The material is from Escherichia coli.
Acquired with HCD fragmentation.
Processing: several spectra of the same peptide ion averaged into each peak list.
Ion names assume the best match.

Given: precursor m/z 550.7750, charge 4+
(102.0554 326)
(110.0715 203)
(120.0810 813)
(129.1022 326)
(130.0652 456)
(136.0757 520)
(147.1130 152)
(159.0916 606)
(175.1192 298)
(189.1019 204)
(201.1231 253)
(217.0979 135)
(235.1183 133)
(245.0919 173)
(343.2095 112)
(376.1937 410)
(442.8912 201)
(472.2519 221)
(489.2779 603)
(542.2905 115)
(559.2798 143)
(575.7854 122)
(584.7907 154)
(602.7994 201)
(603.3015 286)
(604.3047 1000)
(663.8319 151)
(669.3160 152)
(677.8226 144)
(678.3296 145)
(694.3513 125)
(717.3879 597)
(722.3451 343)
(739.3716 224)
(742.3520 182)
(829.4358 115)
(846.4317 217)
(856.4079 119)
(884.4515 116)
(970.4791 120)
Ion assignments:
m/z 175.12: y1+ +R
m/z 376.19: y3+ +NS
m/z 489.28: y4+ +I
m/z 604.30: y5+ +D
m/z 717.39: y6+ +L
m/z 846.43: y7+ +E
m/z 343.21: b3+ +RSV
m/z 472.25: b4+ +E
m/z 559.28: b5+ +S
m/z 722.35: b6+ +Y
m/z 584.79: b10++
m/z 742.35: b12++ +WE
m/z 856.41: b14++ +LD
m/z 575.79: b10-H2O++
m/z 669.32: b11-NH3++
m/z 694.35: a6+
m/z 102.06: Imm-E
m/z 120.08: Imm-F
m/z 136.08: Imm-Y
m/z 159.09: Imm-W
Best candidate: RSVESYKFNGWELDINSR - firm, 99%
PTMs: none; Monoisotopic mass: 2199.0709 Da; Explained intensity: 65%; Source protein: Aerobic respiration control protein ArcA (arcA, P0A9Q1); Position in protein: 132-149; Taxon: Escherichia coli; Order not shown by the fragments: R1-V3, K7-G10, N16-S17